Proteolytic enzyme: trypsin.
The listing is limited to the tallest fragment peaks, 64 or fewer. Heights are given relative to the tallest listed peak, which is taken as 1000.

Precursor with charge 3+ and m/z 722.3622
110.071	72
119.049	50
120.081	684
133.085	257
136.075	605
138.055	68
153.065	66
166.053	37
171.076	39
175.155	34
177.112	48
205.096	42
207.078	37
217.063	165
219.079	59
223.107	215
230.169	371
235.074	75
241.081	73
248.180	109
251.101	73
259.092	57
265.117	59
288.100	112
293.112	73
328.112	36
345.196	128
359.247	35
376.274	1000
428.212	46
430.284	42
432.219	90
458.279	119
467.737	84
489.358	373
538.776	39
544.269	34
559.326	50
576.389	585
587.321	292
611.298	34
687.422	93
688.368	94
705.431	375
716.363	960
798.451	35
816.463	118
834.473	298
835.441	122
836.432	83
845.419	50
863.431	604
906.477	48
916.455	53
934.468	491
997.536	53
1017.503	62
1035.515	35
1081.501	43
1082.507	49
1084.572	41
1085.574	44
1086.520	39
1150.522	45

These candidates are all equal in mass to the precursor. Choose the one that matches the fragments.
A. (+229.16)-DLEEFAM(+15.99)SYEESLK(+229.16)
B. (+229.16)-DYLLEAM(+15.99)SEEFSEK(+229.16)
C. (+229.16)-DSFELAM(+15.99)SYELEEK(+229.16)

A ((+229.16)-DLEEFAM(+15.99)SYEESLK(+229.16)). Matched fragment ions of the b and y series: 14 for A, 2 for B and 2 for C.

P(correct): 99%
Assignments: 376.274 is y1+ | 489.358 is y2+ | 576.389 is y3+ | 705.431 is y4+ | 834.473 is y5+ | 997.536 is y6+ | 1084.572 is y7+ | 345.196 is b1+ | 458.279 is b2+ | 587.321 is b3+ | 716.363 is b4+ | 863.431 is b5+ | 934.468 is b6+ | 1081.501 is b7+ | 359.247 is y1-NH3+ | 687.422 is y4-H2O+ | 816.463 is y5-H2O+ | 845.419 is b5-H2O+ | 916.455 is b6-H2O+ | 1017.503 is b7-CH4SO+ | 1150.522 is b8-H2O+ | 430.284 is a2+ | 559.326 is a3+ | 688.368 is a4+ | 835.441 is a5+ | 906.477 is a6+ | 207.078 is int M(+15.99)S-CO | 217.063 is int M(+15.99)S-H2O | 219.079 is int AM(+15.99) | 223.107 is int SY-CO | 235.074 is int M(+15.99)S | 241.081 is int EE-H2O | 251.101 is int SY | 259.092 is int EE | 265.117 is int YE-CO | 293.112 is int YE | 120.081 is immonium F | 136.075 is immonium Y | 230.169 is intact tag | 1082.507 is b7+ 13C | 1085.574 is y7+ 13C